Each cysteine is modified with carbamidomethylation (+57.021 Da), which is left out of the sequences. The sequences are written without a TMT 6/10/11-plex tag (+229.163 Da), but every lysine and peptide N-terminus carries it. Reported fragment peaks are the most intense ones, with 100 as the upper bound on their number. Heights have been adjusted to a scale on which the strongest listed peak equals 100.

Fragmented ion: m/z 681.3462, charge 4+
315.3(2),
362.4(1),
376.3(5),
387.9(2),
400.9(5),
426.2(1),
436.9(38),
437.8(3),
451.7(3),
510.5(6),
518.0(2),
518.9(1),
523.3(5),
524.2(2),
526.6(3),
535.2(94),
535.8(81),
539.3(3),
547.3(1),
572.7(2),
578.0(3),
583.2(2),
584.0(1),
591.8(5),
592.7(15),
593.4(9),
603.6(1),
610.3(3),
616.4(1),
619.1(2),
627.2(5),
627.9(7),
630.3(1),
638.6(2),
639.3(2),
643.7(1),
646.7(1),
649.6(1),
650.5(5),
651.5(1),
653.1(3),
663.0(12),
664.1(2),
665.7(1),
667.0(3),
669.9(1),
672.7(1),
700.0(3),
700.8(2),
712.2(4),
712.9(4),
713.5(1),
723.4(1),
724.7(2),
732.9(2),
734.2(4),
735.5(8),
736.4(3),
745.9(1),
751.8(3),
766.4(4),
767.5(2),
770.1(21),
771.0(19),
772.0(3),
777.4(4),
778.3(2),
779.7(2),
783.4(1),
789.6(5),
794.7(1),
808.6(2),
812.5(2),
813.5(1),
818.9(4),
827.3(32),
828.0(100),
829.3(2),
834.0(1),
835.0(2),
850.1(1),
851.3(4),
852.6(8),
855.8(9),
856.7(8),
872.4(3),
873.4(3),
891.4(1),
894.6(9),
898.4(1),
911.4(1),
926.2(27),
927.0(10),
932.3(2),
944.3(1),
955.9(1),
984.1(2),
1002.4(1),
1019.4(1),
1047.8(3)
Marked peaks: 376.3 [y1], 436.9 [b5++], 523.3 [y2], 524.2 [y2 isotope], 535.2 [y6++], 592.7 [y7++], 663.0 [b9++], 700.0 [y9++], 735.5 [y10++], 766.4 [y4], 767.5 [y4 isotope], 770.1 [b11++], 827.3 [b12++], 852.6 [y12++], 872.4 [b5], 926.2 [y13++]
Peptide matches: {"RNEQDFYAAVDDFRNEFK": 0.99}
Formula: C116[13C]8H182N30[15N]2O37
Precursor error: +0.2 ppm
Cleavages seen: 9 of 17
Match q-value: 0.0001
Protein match: Protein ECT2 (ECT2, Q9H8V3)
Position in protein: 250-267
Taxon: Homo sapiens
Order not fixed by the main ion series: R1-D5, Y7-A8, V10-D11, F13-R14, N15-E16

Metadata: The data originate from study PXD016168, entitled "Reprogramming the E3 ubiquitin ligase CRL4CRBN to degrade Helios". Derived from Homo sapiens. Sample conditions: run type: fraction series; strain: Jurkat; material: cells; health: T-cell acute lymphoblastic leukemia cell line; time: 4 hours; tmt channels: vehicle (DMSO) x3, ALV1 1 µM, ALV2 1 µM; fraction: 6. Peptides were produced with trypsin as the protease. The peptide ions were fragmented by CID; the mass spectrometer was Orbitrap Fusion Lumos. MS2 resolution: low (0.5 m/z tolerance).